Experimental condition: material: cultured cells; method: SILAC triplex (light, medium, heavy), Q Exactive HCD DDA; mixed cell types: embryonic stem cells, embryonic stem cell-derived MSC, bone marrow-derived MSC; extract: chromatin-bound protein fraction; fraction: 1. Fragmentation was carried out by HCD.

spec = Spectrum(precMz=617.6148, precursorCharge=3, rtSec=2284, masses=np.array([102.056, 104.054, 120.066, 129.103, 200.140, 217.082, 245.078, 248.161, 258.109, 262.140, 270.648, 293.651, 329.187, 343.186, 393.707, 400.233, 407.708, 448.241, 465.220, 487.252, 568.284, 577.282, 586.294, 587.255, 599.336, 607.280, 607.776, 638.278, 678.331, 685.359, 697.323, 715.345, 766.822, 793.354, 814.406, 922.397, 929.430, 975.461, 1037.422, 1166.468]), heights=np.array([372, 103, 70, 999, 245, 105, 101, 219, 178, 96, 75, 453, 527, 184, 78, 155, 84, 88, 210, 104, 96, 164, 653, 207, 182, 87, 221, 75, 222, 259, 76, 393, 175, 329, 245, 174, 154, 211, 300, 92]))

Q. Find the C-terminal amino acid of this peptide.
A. That is threonine (T).

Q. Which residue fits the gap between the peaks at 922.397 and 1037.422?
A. Measured gap 115.025 versus residue mass 115.027: a match to aspartate (D).

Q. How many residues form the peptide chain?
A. A total of 16 residues.

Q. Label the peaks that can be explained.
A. y1-H2O 102.056; y1 120.066; internal AK 200.140; internal DT 217.082; internal ED 245.078; y2 248.161; b5^2+ 293.651; b6^2+ 343.186; b3 400.233; b7^2+ 407.708; y4 448.241; b8^2+ 465.220; b5-H2O 568.284; y5 577.282; b5 586.294; b10^2+ 587.255; y6 678.331; b6 685.359; b13^2+ 766.822; y7 793.354; b7 814.406; y8 922.397; b8 929.430; y9 1037.422; y10 1166.468

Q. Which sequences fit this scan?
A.
1. RKDADVEDEDTEEAKT	very high, 99%

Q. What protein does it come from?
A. RNA helicase aquarius (AQR, O60306), residues 761 to 776.

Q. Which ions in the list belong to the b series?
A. b3, b5, b6, b7, b8, b10 and b13.

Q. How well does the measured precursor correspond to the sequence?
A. Calc. m/z 617.6132, error +2.6 ppm.